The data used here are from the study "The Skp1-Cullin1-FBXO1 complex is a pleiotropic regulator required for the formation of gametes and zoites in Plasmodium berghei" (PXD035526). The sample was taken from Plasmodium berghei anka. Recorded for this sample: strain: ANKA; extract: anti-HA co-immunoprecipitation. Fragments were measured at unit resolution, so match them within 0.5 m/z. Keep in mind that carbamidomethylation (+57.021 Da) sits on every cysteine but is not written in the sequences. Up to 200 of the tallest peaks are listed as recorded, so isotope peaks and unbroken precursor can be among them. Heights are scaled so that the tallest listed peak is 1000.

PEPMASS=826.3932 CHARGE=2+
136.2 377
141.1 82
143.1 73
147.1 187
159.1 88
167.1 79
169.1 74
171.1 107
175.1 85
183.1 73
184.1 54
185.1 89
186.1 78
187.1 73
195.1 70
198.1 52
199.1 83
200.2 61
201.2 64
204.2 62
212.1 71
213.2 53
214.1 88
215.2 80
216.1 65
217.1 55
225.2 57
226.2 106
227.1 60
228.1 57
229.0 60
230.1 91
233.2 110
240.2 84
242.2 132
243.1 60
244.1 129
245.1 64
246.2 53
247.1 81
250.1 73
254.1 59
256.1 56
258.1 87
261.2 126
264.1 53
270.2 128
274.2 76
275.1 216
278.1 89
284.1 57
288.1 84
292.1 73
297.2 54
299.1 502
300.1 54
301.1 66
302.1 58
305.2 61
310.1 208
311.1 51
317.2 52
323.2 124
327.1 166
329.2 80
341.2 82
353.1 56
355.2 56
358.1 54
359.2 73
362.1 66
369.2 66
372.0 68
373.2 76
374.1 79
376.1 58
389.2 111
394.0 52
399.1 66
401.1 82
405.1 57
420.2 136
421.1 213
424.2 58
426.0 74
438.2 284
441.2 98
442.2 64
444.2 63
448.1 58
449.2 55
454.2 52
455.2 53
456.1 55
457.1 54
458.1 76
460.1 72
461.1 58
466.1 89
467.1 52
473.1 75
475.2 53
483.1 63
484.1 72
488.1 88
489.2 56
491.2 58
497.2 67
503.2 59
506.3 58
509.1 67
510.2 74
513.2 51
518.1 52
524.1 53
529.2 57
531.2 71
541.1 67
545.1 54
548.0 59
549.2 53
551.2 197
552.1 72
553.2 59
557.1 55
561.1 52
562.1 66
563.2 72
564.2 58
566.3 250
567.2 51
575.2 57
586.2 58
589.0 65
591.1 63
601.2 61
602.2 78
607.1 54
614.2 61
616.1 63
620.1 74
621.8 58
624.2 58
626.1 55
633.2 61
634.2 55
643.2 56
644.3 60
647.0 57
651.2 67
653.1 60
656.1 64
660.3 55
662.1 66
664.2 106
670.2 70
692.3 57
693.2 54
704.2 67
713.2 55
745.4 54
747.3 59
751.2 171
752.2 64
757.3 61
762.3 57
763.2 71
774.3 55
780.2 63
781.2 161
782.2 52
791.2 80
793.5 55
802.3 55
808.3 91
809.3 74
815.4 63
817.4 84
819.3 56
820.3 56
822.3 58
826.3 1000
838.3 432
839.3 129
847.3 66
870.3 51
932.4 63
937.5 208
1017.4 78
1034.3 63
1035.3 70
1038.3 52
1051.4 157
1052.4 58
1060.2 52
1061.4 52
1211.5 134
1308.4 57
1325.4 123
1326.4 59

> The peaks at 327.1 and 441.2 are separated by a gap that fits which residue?
The spacing of 114.1 matches asparagine (N), whose residue mass is 114.0.

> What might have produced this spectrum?
YYNCNVSSLIQYK, firm

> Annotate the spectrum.
147.1 is y1, 310.1 is y2, 438.2 is y3, 551.2 is y4, 664.2 is y5, 751.2 is y6, 838.3 is y7, 937.5 is y8, 1051.4 is y9, 1211.5 is y10, 327.1 is b2, 441.2 is b3, 601.2 is b4, 421.1 is y3-NH3, 299.1 is a2, 420.2 is y3-H2O or y7++, 1325.4 is y11 or b11-NH3, 817.4 is prec-H2O++, 552.1 is y4 M+1, 752.2 is y6 M+1, 839.3 is y7 M+1, 1052.4 is y9 M+1

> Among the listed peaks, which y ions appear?
y1, y2, y3, y4, y5, y6, y7, y8, y9 and y10.

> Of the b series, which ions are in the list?
b2, b3 and b4.